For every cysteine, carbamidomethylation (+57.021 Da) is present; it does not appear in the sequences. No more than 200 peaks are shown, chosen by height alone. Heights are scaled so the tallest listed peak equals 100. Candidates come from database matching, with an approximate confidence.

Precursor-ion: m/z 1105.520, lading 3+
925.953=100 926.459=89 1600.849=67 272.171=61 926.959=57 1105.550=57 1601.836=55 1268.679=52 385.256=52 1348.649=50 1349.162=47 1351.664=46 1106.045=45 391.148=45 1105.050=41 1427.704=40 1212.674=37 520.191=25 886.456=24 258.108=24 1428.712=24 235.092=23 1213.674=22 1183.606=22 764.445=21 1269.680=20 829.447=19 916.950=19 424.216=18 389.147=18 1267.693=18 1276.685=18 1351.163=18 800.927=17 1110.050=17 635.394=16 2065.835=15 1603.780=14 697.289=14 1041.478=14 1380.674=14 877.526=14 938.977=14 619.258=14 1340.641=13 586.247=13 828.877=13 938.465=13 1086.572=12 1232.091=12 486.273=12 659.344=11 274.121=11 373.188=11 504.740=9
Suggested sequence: MMQEVSENFEN(deam)VTSSPQYSTFLEHIIPR
Match probability: 85%
Also possible: none close
PTMs: deamidation on N11
Chemical formula: C145H220N36O49S2
Calculated monoisotopic mass: 3313.5271 Da
Source protein: Transformation/transcription domain-associated protein (TRRAP, Q9Y4A5)
Position in protein: 41-68
Observed mass: 3313.538 Da
Ions assigned: 235.092 a2, 258.108 QE internal, 272.171 y2, 385.256 y3, 389.147 MQE internal, 391.148 b3, 520.191 b4, 619.258 b5, 635.394 y5, 764.445 y6, 800.927 y13²⁺, 877.526 y7, 1110.050 y19²⁺, 1212.674 y10, 1213.674 y10 13C, 1232.091 y21-NH3²⁺, 1348.649 y23²⁺, 1600.849 y13

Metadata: The material is from Homo sapiens. Proteolytic enzyme: trypsin. The peptide ions were fragmented by HCD.